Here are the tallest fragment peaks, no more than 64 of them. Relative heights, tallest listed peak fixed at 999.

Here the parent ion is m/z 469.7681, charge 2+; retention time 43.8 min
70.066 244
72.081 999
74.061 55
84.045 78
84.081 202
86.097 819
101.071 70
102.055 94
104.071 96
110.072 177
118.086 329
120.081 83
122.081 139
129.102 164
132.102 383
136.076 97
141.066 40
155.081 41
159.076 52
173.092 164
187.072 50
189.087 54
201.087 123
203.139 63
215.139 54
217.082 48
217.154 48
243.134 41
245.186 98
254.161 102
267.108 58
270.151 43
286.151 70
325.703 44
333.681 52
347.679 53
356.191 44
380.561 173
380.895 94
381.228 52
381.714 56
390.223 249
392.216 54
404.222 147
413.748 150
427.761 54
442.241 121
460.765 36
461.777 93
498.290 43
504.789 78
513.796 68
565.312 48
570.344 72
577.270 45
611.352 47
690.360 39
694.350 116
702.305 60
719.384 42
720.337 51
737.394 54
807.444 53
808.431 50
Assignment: HEKAVELL, 85%
PTMs: none
Precursor mass error: -1.7 ppm
Intensity explained: 45%
Interpreted peaks: V immonium 72.081 | L/I immonium 86.097 | y1 132.102 | K-NH3 immonium 84.081 | H immonium 110.072 | b7^2 404.222 | b6 694.350 | y2 245.186 | E immonium 102.055 | E-H2O immonium 84.045 | b2 267.108 | b7 807.444 | b6^2 347.679 | b5 565.312 | prec-H2O^2 460.765

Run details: Source organism: Homo sapiens. Sample conditions: strain: HMy2.C1R transfected with HLA-B*40:02; material: B lymphoblastoid cells; extract: HLA class I-bound peptides (W6/32 immunoaffinity, acid elution). No enzymatic digestion preceded the measurement of these peptides. Run on Q Exactive, fragmented with HCD.